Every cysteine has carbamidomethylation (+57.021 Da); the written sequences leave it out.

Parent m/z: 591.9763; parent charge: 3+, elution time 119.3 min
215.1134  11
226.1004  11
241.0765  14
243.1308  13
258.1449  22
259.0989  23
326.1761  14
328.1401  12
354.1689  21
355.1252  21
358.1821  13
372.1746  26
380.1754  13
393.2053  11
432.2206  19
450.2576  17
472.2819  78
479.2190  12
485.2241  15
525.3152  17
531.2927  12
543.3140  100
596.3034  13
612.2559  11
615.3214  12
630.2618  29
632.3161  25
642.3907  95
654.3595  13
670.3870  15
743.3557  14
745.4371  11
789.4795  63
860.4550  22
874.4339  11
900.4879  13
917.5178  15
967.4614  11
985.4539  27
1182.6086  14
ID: EELEEINQFVAPVEK, 0.99
PTMs: none
Chemical formula: C79H124N18O28
Bond coverage: 9 of 14
From protein: Complex I assembly factor ACAD9, mitochondrial (acad9.S, Q6DDF2)
Location: 63-77
Organism: Xenopus laevis
Neutral mass: 1772.907 Da
Annotated peaks: 543.3140 (y5), 642.3907 (y6), 472.2819 (y4), 630.2618 (b5), 985.4539 (b8), 372.1746 (b3), 259.0989 (b2), 258.1449 (y2-H2O), 354.1689 (b3-H2O), 450.2576 (y8-H2O²⁺), 525.3152 (y5-H2O), 917.5178 (y8), 326.1761 (internal-PVE), 743.3557 (b6), 900.4879 (y8-NH3), 612.2559 (b5-H2O), 967.4614 (b8-H2O)

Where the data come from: The sample was taken from Xenopus laevis. Enzyme used for proteolysis: trypsin. Source instrument: TripleTOF 4600.